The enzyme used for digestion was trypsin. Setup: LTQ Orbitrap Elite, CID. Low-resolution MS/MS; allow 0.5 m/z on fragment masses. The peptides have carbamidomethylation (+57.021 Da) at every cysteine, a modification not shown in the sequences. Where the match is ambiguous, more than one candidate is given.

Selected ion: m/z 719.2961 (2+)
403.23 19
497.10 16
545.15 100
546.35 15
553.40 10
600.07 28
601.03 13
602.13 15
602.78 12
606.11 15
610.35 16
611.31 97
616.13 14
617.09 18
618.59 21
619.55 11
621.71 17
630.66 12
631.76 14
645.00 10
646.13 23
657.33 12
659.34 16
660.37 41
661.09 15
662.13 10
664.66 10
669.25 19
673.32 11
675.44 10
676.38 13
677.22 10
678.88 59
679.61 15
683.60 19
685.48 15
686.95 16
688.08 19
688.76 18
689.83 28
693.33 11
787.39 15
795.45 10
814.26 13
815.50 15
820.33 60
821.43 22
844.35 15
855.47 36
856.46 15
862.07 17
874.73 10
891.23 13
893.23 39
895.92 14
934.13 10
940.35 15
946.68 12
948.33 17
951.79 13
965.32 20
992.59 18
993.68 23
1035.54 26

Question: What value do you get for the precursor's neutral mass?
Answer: Result 1436.578 Da; calc: (m/z − 1.00728) × 2.

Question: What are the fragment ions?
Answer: 545.15 y(4), 660.37 y(5), 820.33 y(6), 948.33 y(7), 1035.54 y(8), 611.31 y(9) 2+, 403.23 b(3), 893.23 b(7), 546.35 y(4) M+1, 821.43 y(6) M+1

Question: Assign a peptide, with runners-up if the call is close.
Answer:
1) SEWSQCDPCLR, probability 99%

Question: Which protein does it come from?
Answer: Complement component C9 (C9, P02748), residues 49 to 59.